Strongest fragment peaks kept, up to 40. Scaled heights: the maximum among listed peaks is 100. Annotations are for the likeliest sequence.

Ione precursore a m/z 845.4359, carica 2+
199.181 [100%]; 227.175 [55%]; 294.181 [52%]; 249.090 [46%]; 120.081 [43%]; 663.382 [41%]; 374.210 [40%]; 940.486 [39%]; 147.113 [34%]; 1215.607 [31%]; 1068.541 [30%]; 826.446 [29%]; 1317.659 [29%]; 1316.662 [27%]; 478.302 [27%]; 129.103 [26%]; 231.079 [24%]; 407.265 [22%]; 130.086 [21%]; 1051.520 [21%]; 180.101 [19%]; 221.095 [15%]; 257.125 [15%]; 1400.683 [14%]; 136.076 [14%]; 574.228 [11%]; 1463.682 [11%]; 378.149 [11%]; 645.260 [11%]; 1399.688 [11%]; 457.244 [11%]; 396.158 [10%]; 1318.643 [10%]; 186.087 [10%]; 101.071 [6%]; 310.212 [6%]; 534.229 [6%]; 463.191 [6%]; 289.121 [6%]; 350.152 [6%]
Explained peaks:
101.07  imm Q
120.08  imm F
129.10  y1-H2O
130.09  y1-NH3
136.08  imm Y
147.11  y1
186.09  int GQ
199.18  a2
221.10  int M(ox)T-CO
227.18  b2
231.08  int M(ox)T-H2O
249.09  int M(ox)T
257.13  int GQA
294.18  y2
310.21  b3-CH4SO
374.21  b3
378.15  int M(ox)TF-H2O
396.16  int M(ox)TF
407.27  y3
457.24  b4-H2O
463.19  int QNYG
478.30  y4
663.38  y6
826.45  y7
940.49  y8
1051.52  y9-NH3
1068.54  y9
1215.61  y10
1316.66  y11
1317.66  y11 13C
Peptide: LIM(ox)TFQNYGQALFK, 99%
Elemental formula: C79H120N18O21S
Monoisotopic mass: 1688.8596 Da
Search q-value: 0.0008
From protein: Extracellular serine/threonine protein kinase FAM20C (FAM20C, Q8IXL6)
Measured neutral mass: 1688.857 Da

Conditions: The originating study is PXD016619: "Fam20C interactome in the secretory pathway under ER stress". Sample source (organism): Homo sapiens. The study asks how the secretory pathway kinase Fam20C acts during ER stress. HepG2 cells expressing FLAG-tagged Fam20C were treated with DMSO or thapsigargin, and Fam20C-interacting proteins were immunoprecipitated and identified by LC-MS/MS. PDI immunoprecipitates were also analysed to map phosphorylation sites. Conditions of this sample: strain: HepG2; material: cells; genotype: FLAG-tagged Fam20C overexpression; extract: anti-FLAG immunoprecipitation, in-gel digest. Protease: trypsin. Mass spectrometer Q Exactive, fragmentation HCD.